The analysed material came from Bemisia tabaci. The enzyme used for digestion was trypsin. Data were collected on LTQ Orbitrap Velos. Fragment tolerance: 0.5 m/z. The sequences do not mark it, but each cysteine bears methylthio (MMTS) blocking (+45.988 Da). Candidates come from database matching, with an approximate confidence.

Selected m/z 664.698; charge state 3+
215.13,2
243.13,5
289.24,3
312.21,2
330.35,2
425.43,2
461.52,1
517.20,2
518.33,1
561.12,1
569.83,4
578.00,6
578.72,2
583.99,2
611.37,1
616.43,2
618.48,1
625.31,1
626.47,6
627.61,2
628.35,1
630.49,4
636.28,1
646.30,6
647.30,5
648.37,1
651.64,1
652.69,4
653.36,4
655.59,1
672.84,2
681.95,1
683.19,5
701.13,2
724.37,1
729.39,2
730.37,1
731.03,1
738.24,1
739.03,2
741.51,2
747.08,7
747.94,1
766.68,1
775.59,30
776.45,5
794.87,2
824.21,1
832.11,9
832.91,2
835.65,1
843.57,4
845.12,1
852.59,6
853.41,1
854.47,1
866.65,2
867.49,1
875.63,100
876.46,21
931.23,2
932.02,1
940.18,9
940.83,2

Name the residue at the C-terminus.
The residue is arginine (R).

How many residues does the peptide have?
The peptide is 17 residues long.

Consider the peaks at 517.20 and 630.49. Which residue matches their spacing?
The distance between the peaks is 113.29, which fits the residue mass of leucine or isoleucine (L/I), 113.08.

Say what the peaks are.
m/z 289.24: y2
m/z 517.20: y4
m/z 630.49: y5
m/z 569.83: y9++
m/z 626.47: y10++
m/z 683.19: y11++
m/z 747.08: y12++
m/z 775.59: y13++
m/z 832.11: y14++
m/z 875.63: y15++
m/z 940.18: y16++
m/z 243.13: b2
m/z 852.59: b15++
m/z 866.65: y15-H2O++
m/z 843.57: b15-H2O++
m/z 215.13: a2
m/z 518.33: y4 iso1

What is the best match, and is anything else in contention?
1) IESLGQILEEHLILDNR	very strong